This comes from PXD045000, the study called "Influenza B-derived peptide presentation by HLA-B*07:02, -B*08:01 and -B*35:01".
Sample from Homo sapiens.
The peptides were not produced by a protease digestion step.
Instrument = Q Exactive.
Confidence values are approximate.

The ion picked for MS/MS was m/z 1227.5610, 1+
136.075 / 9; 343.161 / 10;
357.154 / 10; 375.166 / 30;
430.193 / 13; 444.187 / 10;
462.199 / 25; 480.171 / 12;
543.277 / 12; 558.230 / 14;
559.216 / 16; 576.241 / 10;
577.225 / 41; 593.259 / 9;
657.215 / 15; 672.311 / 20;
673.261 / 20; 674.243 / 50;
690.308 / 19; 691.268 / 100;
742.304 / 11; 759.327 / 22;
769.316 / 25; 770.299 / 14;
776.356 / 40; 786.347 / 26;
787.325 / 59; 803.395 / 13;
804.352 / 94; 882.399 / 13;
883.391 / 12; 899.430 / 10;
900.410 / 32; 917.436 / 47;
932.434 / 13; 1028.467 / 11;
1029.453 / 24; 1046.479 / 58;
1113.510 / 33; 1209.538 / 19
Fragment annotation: 136.08 -> imm. Y, 343.16 -> internal NDI, 375.17 -> b3, 430.19 -> internal SNDI, 462.20 -> b4, 480.17 -> internal YSND, 558.23 -> b5-H2O, 559.22 -> b5-NH3, 576.24 -> b5, 577.23 -> internal PYSND, 673.26 -> b6-H2O, 674.24 -> b6-NH3, 690.31 -> internal PYSNDI, 691.27 -> b6, 776.36 -> a7, 786.35 -> b7-H2O, 787.33 -> b7-NH3, 804.35 -> b7, 899.43 -> b8-H2O, 900.41 -> b8-NH3, 917.44 -> b8, 1028.47 -> b9-H2O, 1029.45 -> b9-NH3, 1046.48 -> b9, 1113.51 -> y9, 1209.54 -> precursor-H2O
Plausible peptides:
1. NPYSNDILEY - 99%
Mods: none
Formula: C55H78N12O20
Error: +6.7 ppm
Backbone bonds with an ion: 8 of 9
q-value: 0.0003
Protein's organism: Homo sapiens